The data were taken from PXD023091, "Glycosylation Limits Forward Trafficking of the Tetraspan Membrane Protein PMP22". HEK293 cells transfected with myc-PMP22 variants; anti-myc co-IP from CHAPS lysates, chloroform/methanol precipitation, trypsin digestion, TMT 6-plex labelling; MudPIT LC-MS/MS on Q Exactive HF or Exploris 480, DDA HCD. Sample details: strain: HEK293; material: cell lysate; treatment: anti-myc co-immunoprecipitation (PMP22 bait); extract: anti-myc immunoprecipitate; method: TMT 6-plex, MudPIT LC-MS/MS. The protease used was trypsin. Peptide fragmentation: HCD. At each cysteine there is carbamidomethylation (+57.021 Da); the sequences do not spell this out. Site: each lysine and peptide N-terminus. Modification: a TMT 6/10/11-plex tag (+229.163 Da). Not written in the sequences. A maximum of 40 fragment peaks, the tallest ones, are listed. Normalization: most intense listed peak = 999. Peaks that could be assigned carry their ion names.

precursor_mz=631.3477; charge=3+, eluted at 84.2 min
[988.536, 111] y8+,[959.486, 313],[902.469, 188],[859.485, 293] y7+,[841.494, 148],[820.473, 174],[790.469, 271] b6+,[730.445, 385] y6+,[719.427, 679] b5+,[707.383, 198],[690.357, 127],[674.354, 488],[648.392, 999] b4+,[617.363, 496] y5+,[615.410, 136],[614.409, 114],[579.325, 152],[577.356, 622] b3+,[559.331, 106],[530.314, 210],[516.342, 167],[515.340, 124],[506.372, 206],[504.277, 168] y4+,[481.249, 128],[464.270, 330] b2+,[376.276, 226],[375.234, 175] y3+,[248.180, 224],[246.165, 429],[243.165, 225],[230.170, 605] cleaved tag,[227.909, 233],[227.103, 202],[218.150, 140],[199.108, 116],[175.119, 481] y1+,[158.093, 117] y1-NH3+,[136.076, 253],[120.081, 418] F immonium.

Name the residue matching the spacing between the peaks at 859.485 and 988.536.
The gap equals 129.051 and corresponds to glutamate (E), which has a residue mass of 129.043.

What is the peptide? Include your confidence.
SFLAAANEEILESIR - 99%

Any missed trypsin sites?
No site was missed.

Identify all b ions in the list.
b2, b3, b4, b5 and b6.

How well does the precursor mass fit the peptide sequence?
Expected m/z 631.3491; deviation -2.2 ppm.

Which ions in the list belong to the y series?
y1, y3, y4, y5, y6, y7 and y8.